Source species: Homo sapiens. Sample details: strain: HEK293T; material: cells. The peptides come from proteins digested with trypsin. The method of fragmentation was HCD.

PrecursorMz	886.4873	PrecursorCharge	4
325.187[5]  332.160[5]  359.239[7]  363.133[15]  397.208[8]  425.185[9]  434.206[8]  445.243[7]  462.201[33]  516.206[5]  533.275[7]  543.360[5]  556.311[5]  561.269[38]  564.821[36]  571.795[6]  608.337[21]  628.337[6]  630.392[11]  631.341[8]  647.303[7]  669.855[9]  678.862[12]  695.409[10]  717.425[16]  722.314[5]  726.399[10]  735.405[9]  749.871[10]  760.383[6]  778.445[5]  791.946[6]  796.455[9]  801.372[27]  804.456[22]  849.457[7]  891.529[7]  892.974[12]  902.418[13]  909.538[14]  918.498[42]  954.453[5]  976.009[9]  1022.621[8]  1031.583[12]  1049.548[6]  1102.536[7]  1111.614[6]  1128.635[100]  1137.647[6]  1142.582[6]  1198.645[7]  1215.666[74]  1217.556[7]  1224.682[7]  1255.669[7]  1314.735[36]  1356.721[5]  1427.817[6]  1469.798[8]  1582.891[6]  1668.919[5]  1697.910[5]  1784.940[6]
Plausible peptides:
- SM[Oxidation]QVVPLDKQITIIDSPSFIVSPLNSSSALALR: confident, 99%
Modified residues: oxidation on M2
Error: +3.8 ppm
Backbone bonds with an ion: 21 of 32
Species: Homo sapiens
Measured neutral mass: 3541.920 Da
Stretches of unproven order: S1-Q3, P6-Q10, P17-F19, A29-L30, A31-R33
Ions assigned: {"internal-PLN": 325.187, "internal-PSF": 332.160, "y3": 359.239, "b3": 363.133, "a4": 434.206, "internal-PSFI": 445.243, "b4": 462.201, "a5": 533.275, "y5": 543.360, "y11-NH3²⁺": 556.311, "b5": 561.269, "y11²⁺": 564.821, "b10²⁺": 571.795, "y12²⁺": 608.337, "b11²⁺": 628.337, "y6": 630.392, "internal-PSFIVS": 631.341, "b12-H2O²⁺": 669.855, "b12²⁺": 678.862, "internal-PLDKQI": 695.409, "y7": 717.425, "b13-H2O²⁺": 726.399, "b13²⁺": 735.405, "b14²⁺": 791.946, "y8": 804.456, "b15²⁺": 849.457, "b16²⁺": 892.974, "y9": 918.498, "b18-H2O²⁺": 976.009, "y10": 1031.583, "b19-H2O²⁺": 1049.548, "y11-NH3": 1111.614, "y11": 1128.635, "b10": 1142.582, "y12-NH3": 1198.645, "y12": 1215.666, "b11": 1255.669, "y13": 1314.735, "b12": 1356.721, "y14": 1427.817, "b13": 1469.798, "b14": 1582.891, "b15": 1697.910, "b16": 1784.940}